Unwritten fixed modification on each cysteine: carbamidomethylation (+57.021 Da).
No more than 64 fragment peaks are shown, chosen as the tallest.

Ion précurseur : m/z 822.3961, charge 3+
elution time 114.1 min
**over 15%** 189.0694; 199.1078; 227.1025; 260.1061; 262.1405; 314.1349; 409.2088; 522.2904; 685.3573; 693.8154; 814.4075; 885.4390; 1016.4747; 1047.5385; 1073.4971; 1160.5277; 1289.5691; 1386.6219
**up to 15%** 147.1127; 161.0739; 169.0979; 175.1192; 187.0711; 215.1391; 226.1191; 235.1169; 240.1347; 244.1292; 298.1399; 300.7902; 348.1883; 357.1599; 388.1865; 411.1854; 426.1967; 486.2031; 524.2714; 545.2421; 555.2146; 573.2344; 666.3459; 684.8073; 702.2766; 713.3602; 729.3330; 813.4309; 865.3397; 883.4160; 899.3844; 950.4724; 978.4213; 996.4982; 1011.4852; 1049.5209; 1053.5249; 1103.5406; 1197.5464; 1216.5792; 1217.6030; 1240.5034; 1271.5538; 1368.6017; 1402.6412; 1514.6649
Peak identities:
175.1192: y1
240.1347: b2-H2O
524.2714: y9²⁺
666.3459: y6
813.4309: y7
950.4724: y8
978.4213: b18-H2O²⁺
1047.5385: y9
Leading candidate: EKEQCCASLAAGLPHFSSGLFR
Confidence: low
Neutral mass: 2464.166 Da
Probable second peptide in the scan: MGAPESGMAEYLFDK, charge 2, m/z 823.36; its peaks: y1 147.1127, b2 189.0694, b3 260.1061, y2 262.1405, b4 357.1599, y3 409.2088, b5 486.2031, y4 522.2904, b6 573.2344, y5 685.3573, y7 885.4390, y8 1016.4747, y9 1073.4971, y10 1160.5277, y11 1289.5691, y12 1386.6219

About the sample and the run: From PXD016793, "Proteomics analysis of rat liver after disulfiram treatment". Source organism: Rattus norvegicus. The sample: strain: Sprague-Dawley; material: liver; treatment: none (standard diet alone); dose: 0 mg/kg body weight; medium: standard diet; time: 12 weeks. The digest was prepared with trypsin. Instrument and fragmentation method: Q Exactive, HCD.